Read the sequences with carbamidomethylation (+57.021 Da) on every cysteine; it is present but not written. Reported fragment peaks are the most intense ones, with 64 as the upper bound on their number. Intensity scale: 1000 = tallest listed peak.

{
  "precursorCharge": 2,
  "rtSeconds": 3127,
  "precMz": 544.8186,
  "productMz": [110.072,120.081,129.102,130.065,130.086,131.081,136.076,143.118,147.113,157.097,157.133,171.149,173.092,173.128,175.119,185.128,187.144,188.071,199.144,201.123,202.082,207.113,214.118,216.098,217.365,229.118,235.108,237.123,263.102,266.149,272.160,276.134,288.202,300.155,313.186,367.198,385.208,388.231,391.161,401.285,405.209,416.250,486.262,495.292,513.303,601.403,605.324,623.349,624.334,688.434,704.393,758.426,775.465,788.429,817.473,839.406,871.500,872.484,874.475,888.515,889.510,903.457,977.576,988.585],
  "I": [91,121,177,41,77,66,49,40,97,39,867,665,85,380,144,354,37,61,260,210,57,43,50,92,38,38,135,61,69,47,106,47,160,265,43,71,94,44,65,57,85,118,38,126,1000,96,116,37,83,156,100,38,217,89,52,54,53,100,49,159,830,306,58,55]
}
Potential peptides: {"TVALVSISGNK": "99%"}
Chemical formula: C47H85N13O16
Calculated mass: 1087.6237 Da
Precursor mass error: -1.0 ppm
Matched intensity: 16%
Bonds covered: 6 of 10
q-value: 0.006
Organism: Phaffia rhodozyma
Observed mass: 1087.623 Da
Ions assigned: 129.102 = y1-H2O, 130.086 = y1-NH3, 147.113 = y1, 173.128 = a2, 201.123 = b2, 272.160 = b3, 405.209 = y4, 605.324 = y6, 704.393 = y7, 817.473 = y8, 888.515 = y9
Probable second peptide in the scan: VVNSSSIILR (2+, m/z 544.33): 175.119 = y1, 199.144 = b2, 288.202 = y2, 313.186 = b3, 401.285 = y3, 601.403 = y5, 688.434 = y6, 775.465 = y7, 889.510 = y8

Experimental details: The biological source of the sample is Phaffia rhodozyma. Digestion of the proteins employed trypsin. Which instrument and fragmentation? Q Exactive HF-X and HCD.